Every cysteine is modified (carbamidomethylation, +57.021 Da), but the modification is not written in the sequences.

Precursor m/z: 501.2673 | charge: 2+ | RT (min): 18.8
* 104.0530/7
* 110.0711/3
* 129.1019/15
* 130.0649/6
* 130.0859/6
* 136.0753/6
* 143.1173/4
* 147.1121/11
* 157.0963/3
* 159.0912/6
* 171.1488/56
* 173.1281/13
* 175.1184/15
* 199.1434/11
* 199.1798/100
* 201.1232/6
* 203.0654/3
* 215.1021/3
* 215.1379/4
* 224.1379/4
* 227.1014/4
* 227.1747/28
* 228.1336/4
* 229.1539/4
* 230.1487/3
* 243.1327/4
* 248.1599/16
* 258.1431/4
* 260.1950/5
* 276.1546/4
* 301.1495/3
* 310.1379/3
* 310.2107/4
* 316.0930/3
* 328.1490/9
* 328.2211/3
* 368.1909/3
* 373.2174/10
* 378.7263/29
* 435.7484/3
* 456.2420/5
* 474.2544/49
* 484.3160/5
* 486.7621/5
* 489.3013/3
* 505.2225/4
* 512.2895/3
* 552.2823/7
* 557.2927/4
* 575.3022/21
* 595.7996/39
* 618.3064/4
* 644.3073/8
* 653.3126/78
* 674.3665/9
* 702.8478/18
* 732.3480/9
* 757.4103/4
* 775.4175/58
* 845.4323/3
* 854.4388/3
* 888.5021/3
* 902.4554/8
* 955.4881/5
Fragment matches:
- a2, 129.10
- y1-NH3, 130.09
- y1, 147.11
- b2, 157.10
- y2-H2O, 258.14
- y2, 276.15
- y4, 505.22
- y5, 618.31
- y6, 732.35
- y7, 845.43
- y8, 902.46
Putative peptide: VGINLNDEK
ID confidence: 0.90
Also possible: none
Mods: none | Formula: C42H72N12O16 | Monoisotopic mass: 1000.5189 Da | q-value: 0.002 | Measured neutral mass: 1000.520 Da

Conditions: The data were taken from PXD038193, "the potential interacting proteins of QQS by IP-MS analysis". Species of origin: Arabidopsis thaliana. Protease for the digest: trypsin. Instrument and fragmentation method: LTQ, HCD.